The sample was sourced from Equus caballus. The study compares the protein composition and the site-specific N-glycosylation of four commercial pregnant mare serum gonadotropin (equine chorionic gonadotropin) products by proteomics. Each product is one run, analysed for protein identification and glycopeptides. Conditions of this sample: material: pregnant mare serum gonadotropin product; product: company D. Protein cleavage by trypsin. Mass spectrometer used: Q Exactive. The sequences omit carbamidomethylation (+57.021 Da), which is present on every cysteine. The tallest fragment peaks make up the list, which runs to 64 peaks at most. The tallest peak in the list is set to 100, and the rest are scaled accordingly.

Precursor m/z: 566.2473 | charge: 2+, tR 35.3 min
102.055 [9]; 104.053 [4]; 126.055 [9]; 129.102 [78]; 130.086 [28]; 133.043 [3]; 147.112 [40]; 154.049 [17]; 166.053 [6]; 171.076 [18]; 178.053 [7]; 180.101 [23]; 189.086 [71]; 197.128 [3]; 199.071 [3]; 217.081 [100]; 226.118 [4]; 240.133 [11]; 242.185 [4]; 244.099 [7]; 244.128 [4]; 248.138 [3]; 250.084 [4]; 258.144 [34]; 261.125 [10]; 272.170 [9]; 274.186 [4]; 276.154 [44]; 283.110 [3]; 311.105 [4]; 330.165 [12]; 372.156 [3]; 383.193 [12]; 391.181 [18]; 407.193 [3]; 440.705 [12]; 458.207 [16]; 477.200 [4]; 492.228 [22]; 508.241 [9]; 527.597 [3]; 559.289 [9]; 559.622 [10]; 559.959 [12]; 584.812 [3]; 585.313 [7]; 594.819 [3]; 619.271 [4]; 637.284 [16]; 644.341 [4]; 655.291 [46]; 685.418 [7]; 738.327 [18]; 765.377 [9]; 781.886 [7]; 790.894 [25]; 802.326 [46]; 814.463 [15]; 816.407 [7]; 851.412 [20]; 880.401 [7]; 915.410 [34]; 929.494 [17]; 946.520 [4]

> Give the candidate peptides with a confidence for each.
#1 SEIM[Oxidation]YTDEK - high

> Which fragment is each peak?
217.081: b2, 129.102: y1-H2O, 189.086: a2, 802.326: y6, 655.291: y5, 276.154: y2, 147.112: y1, 915.410: y7, 258.144: y2-H2O, 130.086: y1-NH3, 492.228: y4, 851.412: y7-CH4SO, 391.181: y3, 738.327: y6-CH4SO, 458.207: y7++, 637.284: y5-H2O, 330.165: b3, 261.125: internal IM[Oxidation], 102.055: immonium E, 477.200: b4, 311.105: internal M[Oxidation]Y, 104.053: immonium M, 199.071: b2-H2O, 283.110: internal M[Oxidation]Y-CO

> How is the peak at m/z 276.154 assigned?
You are looking at y2 at m/z 276.154, which corresponds to the last 2 residues (EK), charge 1+.

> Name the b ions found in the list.
b2, b3 and b4.